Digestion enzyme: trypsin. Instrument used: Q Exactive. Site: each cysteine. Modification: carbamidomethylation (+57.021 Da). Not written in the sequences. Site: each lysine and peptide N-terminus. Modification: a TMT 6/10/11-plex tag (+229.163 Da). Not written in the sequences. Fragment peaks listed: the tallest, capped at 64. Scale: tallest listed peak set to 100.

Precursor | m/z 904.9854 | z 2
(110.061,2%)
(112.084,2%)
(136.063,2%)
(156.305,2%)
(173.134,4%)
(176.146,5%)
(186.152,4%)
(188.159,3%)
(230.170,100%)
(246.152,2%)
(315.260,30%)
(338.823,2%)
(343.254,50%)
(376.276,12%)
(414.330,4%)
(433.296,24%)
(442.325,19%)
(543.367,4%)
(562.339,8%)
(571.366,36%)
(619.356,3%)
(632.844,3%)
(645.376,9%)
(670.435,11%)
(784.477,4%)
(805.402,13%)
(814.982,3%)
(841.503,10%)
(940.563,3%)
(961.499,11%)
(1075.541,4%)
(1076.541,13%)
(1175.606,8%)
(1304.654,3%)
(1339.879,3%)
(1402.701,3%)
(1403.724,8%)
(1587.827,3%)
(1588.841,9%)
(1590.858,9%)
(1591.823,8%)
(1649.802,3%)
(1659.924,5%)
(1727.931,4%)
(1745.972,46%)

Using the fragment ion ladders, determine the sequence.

The precursor m/z of 904.9854 at charge 2+ translates to a neutral mass of 1807.956 Da.

Beginning at water plus a proton (19.018), read the y ions from the C-terminus:
y1 376.276: +357.258 = K(+229.16)
y2 433.296: +57.020 = G
y3 562.339: +129.043 = E
MH+ - last y ion: 1246.62 = a stretch that the mass alone does not identify

b ions in order from the N-terminus, measured from a proton (1.007):
b1 343.254: +342.247 = L/I with the terminal +229.16
b2 442.325: +99.071 = V
b3 571.366: +129.041 = E
b4 670.435: +99.069 = V
b5 784.477: +114.042 = N
b6 841.503: +57.026 = G
b7 940.563: +99.060 = V

Between the cleavages of b 940.563 and y 562.339, by the precursor mass: 307.07 = a gap, perhaps C(+57.02) + M(+15.99)

What the steps support is LVEVNGV{307.07}EGK; they leave the rest open. Each L may be isoleucine.

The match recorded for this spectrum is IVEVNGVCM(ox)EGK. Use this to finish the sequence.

Gap 307.07 -> C(cam)M(ox) (307.066)
Whole peptide: calculated 1807.958 Da, measured 1807.956.

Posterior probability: 99%
Fragment annotation: 230.170 [intact tag], 343.254 [b1], 571.366 [b3], 315.260 [a1], 433.296 [y2], 442.325 [b2], 805.402 [y5-CH4SO], 376.276 [y1], 961.499 [y7-CH4SO], 670.435 [b4], 841.503 [b6], 645.376 [y4-CH4SO], 562.339 [y3], 1075.541 [y8-CH4SO], 543.367 [a3], 784.477 [b5], 414.330 [a2], 940.563 [b7]